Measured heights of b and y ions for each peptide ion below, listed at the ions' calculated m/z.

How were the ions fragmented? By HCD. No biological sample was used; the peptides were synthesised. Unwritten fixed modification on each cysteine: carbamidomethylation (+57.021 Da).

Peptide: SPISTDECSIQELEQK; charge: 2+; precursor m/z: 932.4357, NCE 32
147.113 = 12 <y1>
185.092 = 100 <b2>
275.171 = 26 <y2>
298.176 = 62 <b3>
385.208 = 28 <b4>
404.214 = 23 <y3>
486.256 = 3 <b5>
517.298 = 40 <y4>
601.283 = 14 <b6>
646.341 = 38 <y5>
730.325 = 7 <b7>
774.399 = 40 <y6>
887.483 = 14 <y7>
888.920 = 8 <y15^2>
890.356 = 6 <b8>
974.515 = 28 <y8>
977.388 = 5 <b9>
1090.472 = 5 <b10>
1134.546 = 32 <y9>
1218.531 = 3 <b11>
1263.589 = 25 <y10>
1347.573 = 4 <b12>
1378.615 = 32 <y11>
1479.663 = 31 <y12>
1566.695 = 71 <y13>
1679.779 = 11 <y14>

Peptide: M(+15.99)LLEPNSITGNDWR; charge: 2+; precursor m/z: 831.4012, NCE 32
175.119 = 6 <y1>
261.127 = 48 <b2>
361.198 = 48 <y2>
374.211 = 51 <b3>
476.225 = 1 <y3>
503.253 = 9 <b4>
580.278 = 5 <y10^2>
590.268 = 1 <y4>
647.290 = 8 <y5>
748.337 = 18 <y6>
861.421 = 5 <y7>
948.453 = 7 <y8>
1062.496 = 5 <y9>
1159.549 = 100 <y10>
1288.592 = 22 <y11>
1401.676 = 11 <y12>

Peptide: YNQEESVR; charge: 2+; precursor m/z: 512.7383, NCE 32
175.119 = 19 <y1>
274.187 = 7 <y2>
278.114 = 21 <b2>
361.219 = 26 <y3>
406.172 = 5 <b3>
490.262 = 55 <y4>
619.305 = 60 <y5>
747.363 = 100 <y6>
861.406 = 49 <y7>

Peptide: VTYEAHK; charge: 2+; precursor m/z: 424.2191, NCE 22
147.113 = 6 <y1>
201.123 = 45 <b2>
284.172 = 3 <y2>
324.161 = 10 <y5^2>
355.209 = 7 <y3>
374.685 = 19 <y6^2>
484.251 = 11 <y4>
647.315 = 100 <y5>
701.325 = 3 <b6>
748.362 = 55 <y6>

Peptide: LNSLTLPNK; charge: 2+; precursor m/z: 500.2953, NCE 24
147.113 = 17 <y1>
228.134 = 50 <b2>
261.156 = 2 <y2>
315.166 = 16 <b3>
358.208 = 41 <y3>
386.732 = 2 <y7^2>
428.250 = 4 <b4>
443.753 = 6 <y8^2>
471.293 = 19 <y4>
529.298 = 3 <b5>
572.340 = 59 <y5>
642.382 = 9 <b6>
685.424 = 23 <y6>
772.456 = 100 <y7>
886.499 = 25 <y8>